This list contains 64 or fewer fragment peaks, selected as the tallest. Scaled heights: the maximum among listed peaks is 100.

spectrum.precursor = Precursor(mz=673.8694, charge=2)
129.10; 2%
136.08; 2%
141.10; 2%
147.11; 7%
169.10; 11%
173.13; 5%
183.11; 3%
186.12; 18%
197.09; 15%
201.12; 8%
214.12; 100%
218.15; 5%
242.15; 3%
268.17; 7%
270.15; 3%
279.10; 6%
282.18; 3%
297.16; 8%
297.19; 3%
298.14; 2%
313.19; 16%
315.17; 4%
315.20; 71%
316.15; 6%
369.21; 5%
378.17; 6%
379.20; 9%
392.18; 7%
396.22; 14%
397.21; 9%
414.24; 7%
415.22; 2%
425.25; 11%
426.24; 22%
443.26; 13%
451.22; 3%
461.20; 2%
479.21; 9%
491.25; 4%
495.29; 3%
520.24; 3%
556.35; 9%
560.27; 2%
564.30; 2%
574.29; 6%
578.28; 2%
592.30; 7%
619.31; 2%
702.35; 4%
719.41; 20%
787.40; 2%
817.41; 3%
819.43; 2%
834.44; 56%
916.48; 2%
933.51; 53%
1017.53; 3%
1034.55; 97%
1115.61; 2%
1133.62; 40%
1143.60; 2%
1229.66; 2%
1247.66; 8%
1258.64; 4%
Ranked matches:
- VNVTVDYIQPAK - secure, 99%
Modified residues: none | Chemical formula: C61H99N15O19 | Calculated mass: 1345.7242 Da | Precursor error: +0.1 ppm | Intensity explained: 90% | Precursor neutral mass: 1345.724 Da | Order not shown by the fragments: none
Peak annotations:
129.10,y1-H2O
136.08,imm Y
141.10,int(PA-CO)
147.11,y1
169.10,int(PA)
186.12,a2
197.09,b2-NH3
201.12,y2-NH3
214.12,b2
218.15,y2
242.15,int(IQ)
279.10,int(DY)
297.16,int(QPA)
297.19,y3-H2O
313.19,b3
315.17,int(NVT)
315.20,y3
316.15,int(TVD)
378.17,int(VDY)
392.18,int(DYI)
396.22,b4-H2O
397.21,b4-NH3
414.24,b4
425.25,y4-H2O
426.24,y4-NH3
443.26,y4
479.21,int(TVDY)
491.25,int(VDYI)
495.29,b5-H2O
520.24,int(DYIQ)
556.35,y5
719.41,y6
817.41,y7-NH3
834.44,y7
916.48,y8-NH3
933.51,y8
1017.53,y9-NH3
1034.55,y9
1115.61,y10-H2O
1133.62,y10
1229.66,y11-H2O
1247.66,y11

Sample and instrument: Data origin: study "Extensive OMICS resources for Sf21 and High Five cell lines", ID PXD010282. Species in the dataset: Spodoptera frugiperda and Trichoplusia ni. Experimental condition: strain: High Five; material: cells; extract: tryptic peptides, high pH reversed-phase prefractionated; method: MaxQuant Andromeda peak list, HCD FTMS. Peptides were produced with trypsin as the protease. Multiply charged fragments may be listed at their singly charged m/z, since the data were charge-deconvoluted.